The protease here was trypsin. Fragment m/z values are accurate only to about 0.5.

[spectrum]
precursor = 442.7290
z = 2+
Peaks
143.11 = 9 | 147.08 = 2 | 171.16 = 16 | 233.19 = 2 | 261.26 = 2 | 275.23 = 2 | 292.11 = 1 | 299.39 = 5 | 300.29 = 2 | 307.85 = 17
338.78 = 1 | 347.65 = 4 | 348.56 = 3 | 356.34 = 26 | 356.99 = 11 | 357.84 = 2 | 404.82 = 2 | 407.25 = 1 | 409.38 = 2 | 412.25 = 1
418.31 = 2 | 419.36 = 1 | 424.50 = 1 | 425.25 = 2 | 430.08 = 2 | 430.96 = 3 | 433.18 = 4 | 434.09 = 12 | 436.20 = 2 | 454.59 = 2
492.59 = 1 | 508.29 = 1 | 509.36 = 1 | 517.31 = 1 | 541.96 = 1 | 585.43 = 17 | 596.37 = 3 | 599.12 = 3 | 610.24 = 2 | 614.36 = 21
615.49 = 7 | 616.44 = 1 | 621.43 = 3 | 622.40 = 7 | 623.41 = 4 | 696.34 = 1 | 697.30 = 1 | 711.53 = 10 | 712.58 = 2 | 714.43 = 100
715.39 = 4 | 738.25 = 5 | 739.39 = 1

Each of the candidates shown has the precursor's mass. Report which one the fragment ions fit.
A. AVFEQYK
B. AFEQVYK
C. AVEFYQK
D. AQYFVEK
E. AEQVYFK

It is C, AVEFYQK.

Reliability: 95%
Ions assigned:
mz,ion
143.11,a2
171.16,b2
434.09,p-H2O 2+
585.43,y4
610.24,b5
714.43,y5
715.39,y5 13C
738.25,b6
739.39,b6 13C